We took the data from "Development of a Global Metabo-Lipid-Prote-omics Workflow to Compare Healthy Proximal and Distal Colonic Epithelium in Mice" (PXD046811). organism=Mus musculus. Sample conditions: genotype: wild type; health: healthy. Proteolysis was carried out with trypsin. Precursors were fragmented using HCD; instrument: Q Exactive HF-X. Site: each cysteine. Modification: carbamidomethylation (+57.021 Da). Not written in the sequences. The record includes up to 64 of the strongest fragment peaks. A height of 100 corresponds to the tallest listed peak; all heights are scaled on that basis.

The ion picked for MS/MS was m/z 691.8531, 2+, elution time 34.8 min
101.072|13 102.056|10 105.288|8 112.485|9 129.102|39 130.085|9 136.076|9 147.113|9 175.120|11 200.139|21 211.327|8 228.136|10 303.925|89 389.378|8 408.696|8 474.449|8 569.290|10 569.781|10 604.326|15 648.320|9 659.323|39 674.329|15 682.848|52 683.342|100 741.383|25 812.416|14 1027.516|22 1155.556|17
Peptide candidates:
- QVQSQAHGLQMR - 99%
Modifications: none; Formula: C56H95N21O18S; Calculated monoisotopic mass: 1381.6885 Da; Bond coverage: 6 of 11; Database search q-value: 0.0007; Source protein: Structural maintenance of chromosomes protein 1A (Smc1a, Q9CU62); Location: 700-711; Measured neutral mass: 1381.692 Da; Residues the ladder does not order: Q1-V2, S4-Q5, G8-M11
Marked peaks: y1+ (175.120) | y5+ (604.326) | y6+ (741.383) | y7+ (812.416) | y9+ (1027.516) | y10+ (1155.556) | b2+ (228.136) | y10-H2O++ (569.290) | y10-NH3++ (569.781) | a1+ (101.072) | a2+ (200.139) | prec-H2O++ (682.848) | prec-NH3++ (683.342)